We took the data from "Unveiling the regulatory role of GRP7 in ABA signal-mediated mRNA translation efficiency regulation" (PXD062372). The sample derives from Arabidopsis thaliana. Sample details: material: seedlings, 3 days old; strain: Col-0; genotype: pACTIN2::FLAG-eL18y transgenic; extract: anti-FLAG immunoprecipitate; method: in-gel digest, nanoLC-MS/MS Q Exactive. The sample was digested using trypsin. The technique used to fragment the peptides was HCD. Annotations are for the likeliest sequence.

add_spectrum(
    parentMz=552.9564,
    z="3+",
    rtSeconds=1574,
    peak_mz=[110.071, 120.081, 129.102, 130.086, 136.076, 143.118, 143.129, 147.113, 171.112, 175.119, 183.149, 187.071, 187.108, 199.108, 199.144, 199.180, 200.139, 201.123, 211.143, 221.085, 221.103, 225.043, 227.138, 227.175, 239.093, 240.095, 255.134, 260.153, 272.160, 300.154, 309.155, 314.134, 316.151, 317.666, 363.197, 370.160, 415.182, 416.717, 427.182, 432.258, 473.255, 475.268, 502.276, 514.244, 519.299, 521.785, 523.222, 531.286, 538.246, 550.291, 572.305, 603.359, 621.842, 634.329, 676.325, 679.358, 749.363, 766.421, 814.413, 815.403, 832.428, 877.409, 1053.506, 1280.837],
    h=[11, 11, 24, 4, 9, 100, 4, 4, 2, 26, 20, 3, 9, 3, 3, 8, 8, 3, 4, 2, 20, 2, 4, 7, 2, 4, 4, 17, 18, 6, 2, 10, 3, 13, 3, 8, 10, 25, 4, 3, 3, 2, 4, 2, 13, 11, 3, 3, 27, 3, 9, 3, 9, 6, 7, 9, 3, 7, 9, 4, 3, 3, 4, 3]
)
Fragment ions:
- 175.119: y(1) +R
- 519.299: y(4) +STR
- 260.153: y(4)²⁺
- 634.329: y(5) +D
- 317.666: y(5)²⁺
- 832.428: y(7) +PT
- 416.717: y(7)²⁺
- 473.255: y(8)²⁺ +I
- 521.785: y(9)²⁺ +P
- 572.305: y(10)²⁺ +T
- 621.842: y(11)²⁺ +V
- 679.358: y(12)²⁺ +D
- 171.112: b(1) +[Carbamidomethyl]-I
- 300.154: b(2) +E
- 415.182: b(3) +D
- 514.244: b(4) +V
- 502.276: y(4)-NH3
- 309.155: y(5)-NH3²⁺
- 814.413: y(7)-H2O
- 815.403: y(7)-NH3
- 143.118: a(1)
- 272.160: a(2)
- 183.149: int PI-CO
- 199.108: int TP
- 201.123: int VT
- 211.143: int PI
- 314.134: int PTD
- 316.151: int DVT
Putative peptide: [Carbamidomethyl]-IEDVTPIPTDSTRR
Match probability: 80%
Close rivals: IE[Carbamidomethyl]DVTPIPTDSTRR - 5%
The peaks do not settle the modification site.